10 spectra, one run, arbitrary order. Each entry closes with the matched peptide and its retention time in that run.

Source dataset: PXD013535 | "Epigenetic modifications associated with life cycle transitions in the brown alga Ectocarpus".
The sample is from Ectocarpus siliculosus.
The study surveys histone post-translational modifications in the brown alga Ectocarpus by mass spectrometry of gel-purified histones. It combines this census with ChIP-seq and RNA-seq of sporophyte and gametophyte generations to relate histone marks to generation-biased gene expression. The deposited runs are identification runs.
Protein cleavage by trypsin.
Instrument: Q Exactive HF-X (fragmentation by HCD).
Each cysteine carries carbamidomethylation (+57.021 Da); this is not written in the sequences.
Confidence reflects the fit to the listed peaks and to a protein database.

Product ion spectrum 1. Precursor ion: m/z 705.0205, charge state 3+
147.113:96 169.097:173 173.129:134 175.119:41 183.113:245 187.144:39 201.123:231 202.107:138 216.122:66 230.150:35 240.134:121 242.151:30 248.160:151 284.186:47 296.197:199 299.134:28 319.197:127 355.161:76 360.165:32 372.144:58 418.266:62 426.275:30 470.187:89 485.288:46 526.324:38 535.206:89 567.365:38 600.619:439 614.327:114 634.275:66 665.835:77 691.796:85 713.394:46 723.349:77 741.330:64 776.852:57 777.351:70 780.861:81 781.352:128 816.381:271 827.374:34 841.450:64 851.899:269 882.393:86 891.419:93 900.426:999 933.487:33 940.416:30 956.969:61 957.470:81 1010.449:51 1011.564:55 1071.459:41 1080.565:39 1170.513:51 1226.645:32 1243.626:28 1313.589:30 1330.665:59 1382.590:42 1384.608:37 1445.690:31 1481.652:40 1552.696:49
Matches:
1. VTIPAADDSYFTREEVATK (99%)
Peak annotations:
147.113	y1
169.097	internal PA
173.129	a2
183.113	b2-18
201.123	b2
230.150	y2-18
240.134	internal PAA
248.160	y2
296.197	b3-18
319.197	y3
355.161	internal PAAD
418.266	y4
470.187	internal PAADD
600.619	y16^3
665.835	y11^2
723.349	y12^2
780.861	y13^2
816.381	y14^2
851.899	y15^2
891.419	y16-18^2
900.426	y16^2
956.969	y17^2
957.470	y17^2+i
1080.565	y9
1243.626	y10
1330.665	y11
1445.690	y12
Eluted at 58.7 min

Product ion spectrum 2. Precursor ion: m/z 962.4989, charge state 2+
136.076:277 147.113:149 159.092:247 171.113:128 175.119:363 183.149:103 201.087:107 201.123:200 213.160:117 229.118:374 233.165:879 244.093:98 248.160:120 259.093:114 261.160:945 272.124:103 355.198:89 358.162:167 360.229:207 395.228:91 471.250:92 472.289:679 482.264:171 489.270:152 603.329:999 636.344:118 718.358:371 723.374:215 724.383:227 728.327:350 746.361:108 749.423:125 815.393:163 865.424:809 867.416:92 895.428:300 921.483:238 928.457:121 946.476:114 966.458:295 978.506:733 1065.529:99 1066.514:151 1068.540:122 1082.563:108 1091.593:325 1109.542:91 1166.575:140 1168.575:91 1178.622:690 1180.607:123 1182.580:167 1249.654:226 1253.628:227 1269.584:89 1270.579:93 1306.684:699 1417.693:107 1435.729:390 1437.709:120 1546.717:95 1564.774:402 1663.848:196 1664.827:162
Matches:
1. FIVEEGASLIFDMPVTR (99%)
Peak annotations:
175.119	y1
201.123	internal SL
213.160	internal IV
229.118	internal VE
233.165	a2
259.093	internal EE
261.160	b2
358.162	internal VEE
360.229	b3
472.289	y4
489.270	b4
603.329	y5
718.358	y6
815.393	b8-18
865.424	y7
946.476	b9
978.506	y8
1091.593	y9
1178.622	y10
1249.654	y11
1306.684	y12
1435.729	y13
1564.774	y14
1663.848	y15
Eluted at 97.2 min

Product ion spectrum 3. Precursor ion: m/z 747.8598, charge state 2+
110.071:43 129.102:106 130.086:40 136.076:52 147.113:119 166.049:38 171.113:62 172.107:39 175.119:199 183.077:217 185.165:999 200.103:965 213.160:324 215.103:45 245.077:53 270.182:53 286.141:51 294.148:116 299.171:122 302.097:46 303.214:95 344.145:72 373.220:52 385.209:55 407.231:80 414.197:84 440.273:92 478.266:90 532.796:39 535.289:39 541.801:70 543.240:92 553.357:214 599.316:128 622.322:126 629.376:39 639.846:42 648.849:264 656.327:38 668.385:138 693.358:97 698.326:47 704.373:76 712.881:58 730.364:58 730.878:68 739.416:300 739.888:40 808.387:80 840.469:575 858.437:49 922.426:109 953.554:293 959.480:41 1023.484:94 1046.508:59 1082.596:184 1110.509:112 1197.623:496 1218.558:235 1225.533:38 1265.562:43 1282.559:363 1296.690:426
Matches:
1. VIGDSTNDASQLM[Oxidation]K (99%)
Peak annotations:
129.102	y1-18
130.086	y1-17
147.113	y1
185.165	a2
213.160	b2
270.182	b3
286.141	internal IGD
294.148	y2
385.209	b4
407.231	y3
535.289	y4
622.322	y5
693.358	y6
698.326	y13^2
808.387	y7
858.437	y8-64
922.426	y8
959.480	y9-64
1023.484	y9
1046.508	y10-64
1110.509	y10
1218.558	y12-64
1225.533	y11
1282.559	y12
Probably co-isolated: AQVDELTADLHKR [z=2] - y1 175.119, b2 200.103, b3 299.171, y2 303.214, b4 414.197, y3 440.273, b5 543.240, y4 553.357, b6 656.327, y5 668.385, y6 739.416, y7 840.469, y8 953.554, y9 1082.596, y10 1197.623, y11 1296.690
Eluted at 36.7 min

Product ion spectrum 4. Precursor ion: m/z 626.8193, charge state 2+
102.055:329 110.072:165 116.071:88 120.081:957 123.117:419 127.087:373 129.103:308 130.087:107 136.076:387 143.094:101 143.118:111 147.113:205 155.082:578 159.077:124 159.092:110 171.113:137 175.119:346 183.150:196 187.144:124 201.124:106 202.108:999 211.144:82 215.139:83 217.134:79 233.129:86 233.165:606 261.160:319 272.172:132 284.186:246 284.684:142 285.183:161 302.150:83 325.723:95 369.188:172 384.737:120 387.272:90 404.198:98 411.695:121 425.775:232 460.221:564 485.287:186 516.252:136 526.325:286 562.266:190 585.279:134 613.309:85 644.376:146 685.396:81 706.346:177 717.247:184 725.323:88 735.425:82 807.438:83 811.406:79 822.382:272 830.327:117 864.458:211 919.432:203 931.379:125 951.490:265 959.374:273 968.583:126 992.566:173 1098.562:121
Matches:
1. GPFSGYAADLVR (99%)
Peak annotations:
120.081	F immonium
127.087	a2
136.076	Y immonium
155.082	b2
175.119	y1
302.150	b3
387.272	y3
644.376	y6
807.438	y7
864.458	y8
951.490	y9
1098.562	y10
Eluted at 64.8 min

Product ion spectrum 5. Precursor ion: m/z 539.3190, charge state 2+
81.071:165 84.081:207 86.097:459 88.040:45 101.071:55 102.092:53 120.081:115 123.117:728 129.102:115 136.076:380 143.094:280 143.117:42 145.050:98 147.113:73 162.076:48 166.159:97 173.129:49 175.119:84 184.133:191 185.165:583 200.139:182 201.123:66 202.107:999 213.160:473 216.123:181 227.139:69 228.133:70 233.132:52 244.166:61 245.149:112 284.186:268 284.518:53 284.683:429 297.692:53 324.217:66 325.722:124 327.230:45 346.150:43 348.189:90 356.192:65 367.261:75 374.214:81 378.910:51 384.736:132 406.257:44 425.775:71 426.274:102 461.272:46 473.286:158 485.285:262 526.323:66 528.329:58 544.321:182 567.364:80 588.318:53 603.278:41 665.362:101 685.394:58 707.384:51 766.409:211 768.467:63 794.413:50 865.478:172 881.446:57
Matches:
1. VLVTGFLNSK (99%)
Peak annotations:
84.081	K-17 immonium
86.097	L/I immonium
120.081	F immonium
129.102	y1-18
147.113	y1
185.165	a2
213.160	b2
348.189	y3
461.272	y4
665.362	y6
766.409	y7
865.478	y8
Eluted at 60.3 min

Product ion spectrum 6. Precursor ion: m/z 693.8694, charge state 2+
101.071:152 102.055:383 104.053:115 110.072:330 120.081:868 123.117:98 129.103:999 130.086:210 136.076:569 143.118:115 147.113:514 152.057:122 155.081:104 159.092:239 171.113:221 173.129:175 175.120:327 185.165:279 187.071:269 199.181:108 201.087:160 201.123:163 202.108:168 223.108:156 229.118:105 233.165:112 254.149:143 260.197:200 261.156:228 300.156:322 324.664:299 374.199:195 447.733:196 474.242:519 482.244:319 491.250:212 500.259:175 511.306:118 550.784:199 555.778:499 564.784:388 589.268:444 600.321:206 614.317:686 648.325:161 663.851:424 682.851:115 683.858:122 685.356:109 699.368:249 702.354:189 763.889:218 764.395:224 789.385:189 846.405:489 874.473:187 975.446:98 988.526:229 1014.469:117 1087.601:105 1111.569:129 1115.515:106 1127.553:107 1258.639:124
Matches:
1. KFEADEFFILK (99%)
Peak annotations:
102.055	E immonium
120.081	F immonium
129.103	y1-18
130.086	y1-17
147.113	y1
260.197	y2
447.733	y7-17^2
685.356	precursor-17^2
1014.469	b8
1111.569	y9
1127.553	b9
1258.639	y10
Probably co-isolated: RQPEHVFSFVVAELGTEGSIDGNQR [z=4] - y1 175.120, y4 474.242, y5 589.268, b5 648.325, y6 702.354, y7 789.385, y8 846.405, y9 975.446
Eluted at 71.5 min

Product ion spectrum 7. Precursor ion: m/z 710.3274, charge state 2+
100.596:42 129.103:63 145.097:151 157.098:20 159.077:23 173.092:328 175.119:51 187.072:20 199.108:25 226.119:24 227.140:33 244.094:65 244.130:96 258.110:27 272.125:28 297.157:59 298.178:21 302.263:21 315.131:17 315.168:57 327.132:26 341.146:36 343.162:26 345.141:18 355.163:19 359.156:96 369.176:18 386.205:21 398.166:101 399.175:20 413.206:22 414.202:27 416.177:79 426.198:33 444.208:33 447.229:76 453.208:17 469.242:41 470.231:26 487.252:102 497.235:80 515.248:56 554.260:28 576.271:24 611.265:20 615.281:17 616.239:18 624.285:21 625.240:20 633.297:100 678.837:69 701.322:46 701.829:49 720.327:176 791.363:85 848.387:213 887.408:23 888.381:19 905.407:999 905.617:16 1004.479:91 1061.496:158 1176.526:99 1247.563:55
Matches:
1. TAADGVGGASGEGGGTR (99%)
Peak annotations:
129.103	internal GV-28
145.097	a2
157.098	internal GV
159.077	internal AS
173.092	b2
175.119	y1
187.072	internal AD
226.119	b3-18
244.094	internal ADG
244.130	b3
258.110	internal AAD
272.125	internal DGV
315.131	internal AADG
341.146	b4-18
343.162	internal ADGV
345.141	internal ASGE
359.156	b4
398.166	b5-18
416.177	b5
444.208	y11-18^2
447.229	y5
453.208	y11^2
487.252	a6
497.235	b6-18
515.248	b6
554.260	b7-18
576.271	y6
615.281	y7-18
624.285	y15^2
633.297	y7
701.322	precursor-18^2
701.829	precursor-18^2+i
720.327	y8
791.363	y9
848.387	y10
887.408	y11-18
888.381	y11-17
905.407	y11
1004.479	y12
1061.496	y13
1176.526	y14
1247.563	y15
Eluted at 22.9 min

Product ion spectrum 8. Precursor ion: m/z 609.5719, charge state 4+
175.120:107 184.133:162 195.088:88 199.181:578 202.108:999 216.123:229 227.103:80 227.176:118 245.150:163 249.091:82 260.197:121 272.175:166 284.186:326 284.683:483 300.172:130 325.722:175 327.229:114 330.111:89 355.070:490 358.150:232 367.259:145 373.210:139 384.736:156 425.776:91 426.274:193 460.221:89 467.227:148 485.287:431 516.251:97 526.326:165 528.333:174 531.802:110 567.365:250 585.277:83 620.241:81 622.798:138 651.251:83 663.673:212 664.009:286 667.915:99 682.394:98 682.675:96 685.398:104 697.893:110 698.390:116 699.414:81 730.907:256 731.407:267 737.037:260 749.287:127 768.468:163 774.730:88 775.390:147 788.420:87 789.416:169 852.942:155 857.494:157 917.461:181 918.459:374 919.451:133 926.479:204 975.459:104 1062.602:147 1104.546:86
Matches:
1. IIYGHFDEPSTLPVRGETYLK (99%)
Peak annotations:
199.181	a2
227.176	b2
260.197	y2
358.150	internal YGH
531.802	y9^2
663.673	y17^3
664.009	y17^3+i
682.675	y18^3
730.907	y13^2
731.407	y13^2+i
737.037	y19^3
774.730	y20^3
852.942	y15^2
926.479	y16^2
975.459	b8
1062.602	y9
Eluted at 60.7 min

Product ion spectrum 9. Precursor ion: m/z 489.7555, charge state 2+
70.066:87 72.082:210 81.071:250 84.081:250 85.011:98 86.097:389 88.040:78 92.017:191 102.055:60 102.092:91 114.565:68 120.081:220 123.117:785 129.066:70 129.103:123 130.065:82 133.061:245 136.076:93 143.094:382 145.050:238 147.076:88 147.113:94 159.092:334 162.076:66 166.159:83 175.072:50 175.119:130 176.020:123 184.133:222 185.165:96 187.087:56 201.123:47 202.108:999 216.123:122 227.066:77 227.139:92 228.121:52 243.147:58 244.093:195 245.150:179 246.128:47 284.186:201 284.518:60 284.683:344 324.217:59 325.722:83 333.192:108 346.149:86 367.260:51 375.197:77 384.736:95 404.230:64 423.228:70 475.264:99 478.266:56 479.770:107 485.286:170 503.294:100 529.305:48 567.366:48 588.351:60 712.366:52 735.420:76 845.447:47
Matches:
1. DQFLAAWK (99%)
Peak annotations:
84.081	K-17 immonium
86.097	L/I immonium
88.040	a1
120.081	F immonium
129.103	y1-18
147.113	y1
159.092	W immonium
227.066	b2-17
244.093	b2
333.192	y2
404.230	y3
475.264	y4
588.351	y5
735.420	y6
Eluted at 65.0 min

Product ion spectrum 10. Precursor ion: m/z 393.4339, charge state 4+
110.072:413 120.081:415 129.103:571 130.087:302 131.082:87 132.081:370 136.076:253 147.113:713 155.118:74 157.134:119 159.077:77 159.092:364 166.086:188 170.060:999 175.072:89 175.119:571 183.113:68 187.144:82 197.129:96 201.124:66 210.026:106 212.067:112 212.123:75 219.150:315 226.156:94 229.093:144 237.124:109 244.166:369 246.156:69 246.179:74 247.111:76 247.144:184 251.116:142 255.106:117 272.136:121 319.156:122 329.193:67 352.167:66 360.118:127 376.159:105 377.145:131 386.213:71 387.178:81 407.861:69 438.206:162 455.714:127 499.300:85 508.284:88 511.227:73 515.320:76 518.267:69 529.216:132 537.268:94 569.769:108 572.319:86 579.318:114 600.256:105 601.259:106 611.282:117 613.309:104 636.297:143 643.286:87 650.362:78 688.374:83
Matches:
1. WVM[Oxidation]VEHHSSAM[Oxidation]PK (99%)
Peak annotations:
110.072	H immonium
129.103	y1-18
130.087	y1-17
147.113	y1
159.092	W immonium
226.156	y2-18
244.166	y2
455.714	y8^2
511.227	y9-18^2
569.769	y10^2
636.297	y6
643.286	y11^2
Eluted at 23.3 min